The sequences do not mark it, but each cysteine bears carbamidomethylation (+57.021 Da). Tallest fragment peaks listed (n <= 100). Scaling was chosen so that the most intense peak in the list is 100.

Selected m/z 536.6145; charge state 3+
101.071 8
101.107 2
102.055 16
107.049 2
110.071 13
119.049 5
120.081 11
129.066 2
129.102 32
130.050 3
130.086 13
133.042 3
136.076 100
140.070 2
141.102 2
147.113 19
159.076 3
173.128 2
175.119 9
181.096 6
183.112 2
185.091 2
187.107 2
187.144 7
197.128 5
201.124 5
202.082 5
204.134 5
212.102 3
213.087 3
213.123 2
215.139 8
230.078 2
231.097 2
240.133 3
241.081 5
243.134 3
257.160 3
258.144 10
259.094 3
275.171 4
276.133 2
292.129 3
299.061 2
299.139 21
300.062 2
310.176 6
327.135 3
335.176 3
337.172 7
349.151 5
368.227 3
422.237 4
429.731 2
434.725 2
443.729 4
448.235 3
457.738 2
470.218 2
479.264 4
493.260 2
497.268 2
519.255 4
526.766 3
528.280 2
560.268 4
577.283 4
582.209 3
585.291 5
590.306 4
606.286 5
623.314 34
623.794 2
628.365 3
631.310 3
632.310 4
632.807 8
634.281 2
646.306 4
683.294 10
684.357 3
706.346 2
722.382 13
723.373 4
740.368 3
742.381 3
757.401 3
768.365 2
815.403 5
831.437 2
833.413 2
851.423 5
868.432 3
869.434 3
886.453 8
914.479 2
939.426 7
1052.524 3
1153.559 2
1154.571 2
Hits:
* KKELEEEVSNFQK	high
Modified residues: none | Calculated mass: 1606.8203 Da | Protein: Septin-11 (Septin11, Q8C1B7) | Residues: 385-397 | Organism: Mus musculus | Stretches of unproven order: E3-E5, S9-N10
What each peak is: y(5) (623.31), b(2)(2+) (129.10), y(1) (147.11), Imm-E (102.06), y(1)-NH3 (130.09), y(6) (722.38), Imm-F (120.08), y(2)-NH3 (258.14), Imm-Q (101.07), b(7) (886.45), b(10)-NH3(2+) (585.29), y(7) (851.42), y(5)-NH3 (606.29), internal SNF (349.15), y(2) (275.17), y(3) (422.24), b(7)(2+) (443.73), y(4)-NH3 (519.26), y(12)(2+) (740.37), b(5) (628.37), b(6) (757.40), y(2)-H2O (257.16), b(3)-H2O (368.23), b(7)-H2O+i (869.43), b(7)-H2O (868.43), b(8)(2+) (493.26), b(7)-H2O(2+) (434.73), y(7)-H2O (833.41), a(1) (101.11)
Another precursor seems to contribute: YYQTIGNHASYYK/3 at m/z 536.59, with y(2) (310.18), b(2) (327.14), y(4) (560.27), y(5) (631.31), y(6) (768.37), y(8) (939.43), y(10) (1153.56)

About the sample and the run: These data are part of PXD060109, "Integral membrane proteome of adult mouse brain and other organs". The specimen is from Mus musculus. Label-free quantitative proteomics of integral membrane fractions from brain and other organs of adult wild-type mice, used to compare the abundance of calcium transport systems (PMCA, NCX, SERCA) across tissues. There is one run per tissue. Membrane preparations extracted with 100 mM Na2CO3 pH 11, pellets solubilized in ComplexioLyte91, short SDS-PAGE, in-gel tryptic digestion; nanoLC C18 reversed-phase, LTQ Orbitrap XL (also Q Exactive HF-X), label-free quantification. Digestion: trypsin.